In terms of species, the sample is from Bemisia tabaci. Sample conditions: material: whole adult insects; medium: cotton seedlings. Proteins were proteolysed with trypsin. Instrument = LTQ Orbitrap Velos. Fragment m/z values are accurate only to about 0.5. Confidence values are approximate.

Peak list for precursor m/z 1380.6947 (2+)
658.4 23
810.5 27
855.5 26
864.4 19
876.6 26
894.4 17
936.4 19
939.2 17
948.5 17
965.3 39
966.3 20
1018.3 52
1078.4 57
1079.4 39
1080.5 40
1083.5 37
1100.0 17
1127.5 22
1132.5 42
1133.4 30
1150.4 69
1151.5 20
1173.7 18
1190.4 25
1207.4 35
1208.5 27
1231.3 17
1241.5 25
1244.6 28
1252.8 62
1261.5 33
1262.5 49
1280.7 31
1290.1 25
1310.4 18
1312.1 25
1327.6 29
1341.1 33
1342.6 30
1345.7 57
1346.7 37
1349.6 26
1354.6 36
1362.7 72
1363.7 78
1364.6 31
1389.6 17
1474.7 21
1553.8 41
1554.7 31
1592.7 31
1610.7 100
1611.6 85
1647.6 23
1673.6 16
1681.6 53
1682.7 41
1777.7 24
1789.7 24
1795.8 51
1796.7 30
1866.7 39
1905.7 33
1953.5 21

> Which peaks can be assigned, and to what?
855.5 y7; 1127.5 y10; 1241.5 y11; 1342.6 y12; 1553.8 y14; 1610.7 y15; 1681.6 y16; 1795.8 y17; 1866.7 y18; 1261.5 y25^2; 1312.1 y26^2; 894.4 b9; 965.3 b10; 1150.4 b12; 1207.4 b13; 1777.7 b19; 1905.7 b20; 1190.4 b13-17; 1673.6 b18-17; 966.3 b10+i; 1151.5 b12+i; 1208.5 b13+i; 1554.7 y14+i; 1611.6 y15+i; 1682.7 y16+i; 1796.7 y17+i

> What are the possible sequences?
HTGPGILSMANAGPNTNGSQFFITTVK
Chance of being right: 99%

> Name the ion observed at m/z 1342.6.
Assignment for m/z 1342.6: y12, i.e. the last 12 residues (TNGSQFFITTVK), charge 1+.

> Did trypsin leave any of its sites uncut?
Zero missed sites.